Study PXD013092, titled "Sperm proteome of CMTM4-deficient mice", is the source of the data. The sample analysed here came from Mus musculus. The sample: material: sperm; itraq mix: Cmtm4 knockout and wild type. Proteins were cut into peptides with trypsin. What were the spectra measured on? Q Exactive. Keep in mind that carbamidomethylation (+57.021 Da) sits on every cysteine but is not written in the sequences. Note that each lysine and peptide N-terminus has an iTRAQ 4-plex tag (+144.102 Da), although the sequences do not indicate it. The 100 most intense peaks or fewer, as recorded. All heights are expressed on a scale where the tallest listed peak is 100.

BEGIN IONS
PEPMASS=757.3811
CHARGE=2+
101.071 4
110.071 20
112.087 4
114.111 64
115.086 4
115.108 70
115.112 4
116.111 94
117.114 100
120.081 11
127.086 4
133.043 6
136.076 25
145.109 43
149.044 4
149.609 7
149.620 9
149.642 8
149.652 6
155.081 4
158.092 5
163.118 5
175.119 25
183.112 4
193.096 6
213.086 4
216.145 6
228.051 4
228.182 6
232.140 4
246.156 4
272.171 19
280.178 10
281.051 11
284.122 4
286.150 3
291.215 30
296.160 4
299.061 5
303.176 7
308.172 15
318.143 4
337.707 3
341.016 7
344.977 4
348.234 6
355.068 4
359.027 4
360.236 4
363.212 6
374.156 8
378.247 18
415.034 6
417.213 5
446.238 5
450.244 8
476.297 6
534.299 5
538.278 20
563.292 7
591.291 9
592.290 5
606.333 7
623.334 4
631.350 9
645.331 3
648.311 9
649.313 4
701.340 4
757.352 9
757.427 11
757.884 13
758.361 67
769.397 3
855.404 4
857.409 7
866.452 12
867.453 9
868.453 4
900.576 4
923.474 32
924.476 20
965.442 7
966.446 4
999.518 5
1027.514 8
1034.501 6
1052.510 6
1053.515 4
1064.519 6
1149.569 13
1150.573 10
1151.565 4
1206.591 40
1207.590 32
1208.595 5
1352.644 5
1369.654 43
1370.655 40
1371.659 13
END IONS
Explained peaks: y1 (175.119); y2 (232.140); y3 (303.176); y4 (450.244); y6 (606.333); y7 (769.397); y8 (866.452); y9 (923.474); y10 (1052.510); y11 (1149.569); y12 (1206.591); b1 (308.172); b4 (591.291); b5 (648.311); b8 (965.442); b9 (1064.519); y1-NH3 (158.092); y3-NH3 (286.150); y10-H2O (1034.501); a1 (280.178); a4 (563.292); internal GPE (284.122); internal GPY (318.143); internal PYGV (417.213); immonium R-NH3 (112.087); immonium F (120.081); immonium Y (136.076); tag ion (145.109); tag reporter (114.111); tag reporter (115.108); tag reporter (115.112); tag reporter (116.111); tag reporter (117.114); b4 M+1 (592.290); b5 M+1 (649.313); y8 M+1 (867.453); y8 M+2 (868.453); y9 M+1 (924.476); b8 M+1 (966.446); y10 M+1 (1053.515); y11 M+1 (1150.573); y12 M+1 (1207.590); y12 M+2 (1208.595)
Match: YGPEGPYGVFAGR (firm)
Theoretical neutral mass: 1512.7483 Da; Mass error: -0.4 ppm; Explained intensity: 59%; Bonds covered: 12 of 12; Protein match: Membrane-associated progesterone receptor component 1 (Pgrmc1, O55022); Protein positions: 107-119; Protein's organism: Mus musculus; Termini: one end was not made by the enzyme; Residues the ladder does not order: none